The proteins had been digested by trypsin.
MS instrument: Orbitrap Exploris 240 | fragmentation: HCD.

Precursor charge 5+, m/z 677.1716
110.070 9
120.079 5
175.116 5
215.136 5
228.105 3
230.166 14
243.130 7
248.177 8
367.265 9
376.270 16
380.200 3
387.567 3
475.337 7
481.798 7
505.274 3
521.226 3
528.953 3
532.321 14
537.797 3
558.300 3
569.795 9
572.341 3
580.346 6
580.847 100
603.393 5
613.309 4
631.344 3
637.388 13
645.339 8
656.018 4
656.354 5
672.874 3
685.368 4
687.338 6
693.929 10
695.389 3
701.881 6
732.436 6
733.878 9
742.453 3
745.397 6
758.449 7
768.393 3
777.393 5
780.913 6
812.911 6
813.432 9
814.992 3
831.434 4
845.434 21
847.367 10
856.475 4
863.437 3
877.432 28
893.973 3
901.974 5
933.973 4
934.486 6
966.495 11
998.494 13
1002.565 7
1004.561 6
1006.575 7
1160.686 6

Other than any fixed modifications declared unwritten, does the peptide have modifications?
Yes, a TMT 6/10/11-plex tag on the N-terminus, oxidation on M1, oxidation on M4, a TMT 6/10/11-plex tag on K5, a TMT 6/10/11-plex tag on K21 and a TMT 6/10/11-plex tag on K22.

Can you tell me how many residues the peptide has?
Number of residues: 22.

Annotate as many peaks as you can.
215.14 is internal-EI-28, 230.17 is tag ion, 243.13 is internal-EI, 367.27 is y2(2+), 376.27 is y1, 387.57 is y6(3+), 481.80 is y4(2+), 505.27 is b5(2+), 532.32 is y5(2+), 569.80 is b6(2+), 580.85 is y6(2+), 613.31 is b7(2+), 637.39 is y7(2+), 693.93 is y8(2+), 733.88 is b9(2+), 758.45 is y9(2+), 768.39 is b10-18(2+), 777.39 is b10(2+), 812.91 is b11(2+), 814.99 is y10(2+), 877.43 is b12(2+), 933.97 is b13(2+), 998.49 is b14(2+), 1006.58 is y14-17(2+), 1160.69 is y6

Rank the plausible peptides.
(tmt)-M(ox)AGM(ox)K(tmt)ESQISAEIELLPTNDK(tmt)K(tmt)
Probability: 0.99

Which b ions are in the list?
b5, b6, b7, b9, b10, b11, b12, b13 and b14.

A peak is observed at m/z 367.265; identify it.
You are looking at y2(2+) at m/z 367.265, which corresponds to the last 2 residues (KK), charge 2+.

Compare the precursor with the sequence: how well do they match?
Using the theoretical m/z of 677.1814, one obtains an error of -14.5 ppm.

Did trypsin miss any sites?
2, on the C-terminal side of K5 and K21.